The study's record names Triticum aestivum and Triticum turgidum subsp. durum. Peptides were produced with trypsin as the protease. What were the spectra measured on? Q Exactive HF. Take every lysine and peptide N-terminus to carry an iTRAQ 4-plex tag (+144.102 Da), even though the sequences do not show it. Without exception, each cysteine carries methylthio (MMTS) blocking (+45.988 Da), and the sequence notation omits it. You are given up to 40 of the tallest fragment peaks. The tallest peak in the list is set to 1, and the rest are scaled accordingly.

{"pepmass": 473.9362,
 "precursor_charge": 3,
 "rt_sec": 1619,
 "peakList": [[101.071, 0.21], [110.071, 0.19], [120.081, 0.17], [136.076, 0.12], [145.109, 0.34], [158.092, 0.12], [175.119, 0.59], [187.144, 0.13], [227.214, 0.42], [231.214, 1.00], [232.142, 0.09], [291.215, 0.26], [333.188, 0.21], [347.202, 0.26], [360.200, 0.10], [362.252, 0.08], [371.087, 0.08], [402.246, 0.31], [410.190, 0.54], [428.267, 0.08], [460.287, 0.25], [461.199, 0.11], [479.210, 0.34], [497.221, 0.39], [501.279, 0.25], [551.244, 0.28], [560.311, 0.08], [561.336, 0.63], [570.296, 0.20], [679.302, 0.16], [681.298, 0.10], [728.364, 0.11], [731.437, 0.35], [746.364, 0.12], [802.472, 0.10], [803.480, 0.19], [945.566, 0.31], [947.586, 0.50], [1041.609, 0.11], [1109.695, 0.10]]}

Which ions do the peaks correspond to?
y1 +R (175.12), y3 +AT (347.20), y4 +L (460.29), y5 +T (561.34), y7 +GL (731.44), b2 +TS (333.19), b4 +PA (501.28), y1-NH3 (158.09), b5-H2O (570.30), b7-H2O (728.36), a3 (402.25), intact tag (145.11)

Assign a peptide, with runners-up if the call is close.
  TSPASTGLTLATR (0.99)

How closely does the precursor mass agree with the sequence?
The theoretical value, m/z 473.9356, yields a relative error of +1.2 ppm.